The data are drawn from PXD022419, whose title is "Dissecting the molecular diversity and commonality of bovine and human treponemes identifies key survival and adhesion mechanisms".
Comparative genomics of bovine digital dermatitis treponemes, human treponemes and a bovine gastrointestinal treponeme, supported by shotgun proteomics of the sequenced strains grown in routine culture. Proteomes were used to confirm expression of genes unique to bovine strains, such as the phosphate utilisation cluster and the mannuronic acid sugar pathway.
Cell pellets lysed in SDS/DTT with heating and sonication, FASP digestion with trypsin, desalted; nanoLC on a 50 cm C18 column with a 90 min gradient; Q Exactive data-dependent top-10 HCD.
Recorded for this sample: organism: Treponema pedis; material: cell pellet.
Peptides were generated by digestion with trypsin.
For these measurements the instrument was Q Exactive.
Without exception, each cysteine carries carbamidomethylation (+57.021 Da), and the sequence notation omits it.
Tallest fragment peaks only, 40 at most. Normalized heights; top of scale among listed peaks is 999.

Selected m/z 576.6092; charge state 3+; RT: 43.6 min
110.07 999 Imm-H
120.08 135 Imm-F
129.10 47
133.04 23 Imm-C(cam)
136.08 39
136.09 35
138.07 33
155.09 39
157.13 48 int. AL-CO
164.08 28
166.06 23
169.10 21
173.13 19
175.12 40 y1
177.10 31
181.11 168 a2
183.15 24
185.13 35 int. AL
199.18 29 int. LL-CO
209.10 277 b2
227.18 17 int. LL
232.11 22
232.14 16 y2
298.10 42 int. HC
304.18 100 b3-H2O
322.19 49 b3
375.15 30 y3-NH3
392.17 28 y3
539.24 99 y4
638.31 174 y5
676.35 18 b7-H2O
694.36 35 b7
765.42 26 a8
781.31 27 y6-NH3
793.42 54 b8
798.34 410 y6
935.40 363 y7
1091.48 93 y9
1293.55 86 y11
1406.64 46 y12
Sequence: HALLSDGVHCVFCGR
Assignment confidence: 0.99
Lower-ranked matches: none in contention
Modified residues: only the fixed ones | Formula: C73H114N24O21S2 | Precursor mass error: +1.5 ppm | Intensity explained: 91% | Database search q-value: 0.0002 | Neutral mass: 1726.806 Da